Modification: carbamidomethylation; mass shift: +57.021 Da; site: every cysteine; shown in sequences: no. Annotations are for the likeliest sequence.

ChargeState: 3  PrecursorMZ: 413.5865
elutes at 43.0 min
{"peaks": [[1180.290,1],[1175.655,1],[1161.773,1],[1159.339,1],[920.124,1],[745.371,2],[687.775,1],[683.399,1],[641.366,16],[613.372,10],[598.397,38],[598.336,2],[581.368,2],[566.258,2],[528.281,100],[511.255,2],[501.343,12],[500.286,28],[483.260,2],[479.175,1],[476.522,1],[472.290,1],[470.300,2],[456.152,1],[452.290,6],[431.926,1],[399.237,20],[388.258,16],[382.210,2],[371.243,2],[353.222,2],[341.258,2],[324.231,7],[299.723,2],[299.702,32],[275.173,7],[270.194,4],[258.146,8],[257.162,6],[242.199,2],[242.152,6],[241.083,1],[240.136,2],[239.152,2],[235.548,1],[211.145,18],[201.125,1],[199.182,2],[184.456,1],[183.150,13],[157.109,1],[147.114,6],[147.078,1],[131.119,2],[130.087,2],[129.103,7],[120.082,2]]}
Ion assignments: 147.114 y1 +K, 275.173 y2 +Q, 388.258 y3 +L, 501.343 y4 +L, 598.397 y5 +P, 299.702 y5(2+), 270.194 b2 +RL, 399.237 b3 +E, 528.281 b4 +E, 641.366 b5 +I, 129.103 y1-H2O, 130.087 y1-NH3, 257.162 y2-H2O, 258.146 y2-NH3, 581.368 y5-NH3, 382.210 b3-NH3, 511.255 b4-NH3, 242.199 a2, 371.243 a3, 500.286 a4, 613.372 a5, 183.150 int IP-CO, 211.145 int IP, 242.152 int LQ, 324.231 int IPL, 452.290 int PLLQ
Rank 1: RLEEIPLLQK
Match confidence: 99%
Runners-up: nothing close
Mods: none
Formula: C56H99N15O16
Calculated monoisotopic mass: 1237.7394 Da
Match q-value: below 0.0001
Organism: Trichoplusia ni
Neutral mass: 1237.738 Da
Order not shown by the fragments: R1-L2

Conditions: The sample analysed here came from Trichoplusia ni. Conditions of this sample: strain: High Five cells; material: purified recombinant human UBR4/KCMF1/CALM1 complex with copurified insect proteins; extract: HisTrap affinity and size-exclusion purification. Digestion was done with trypsin. Spectra were recorded on Orbitrap Exploris 480 using HCD fragmentation.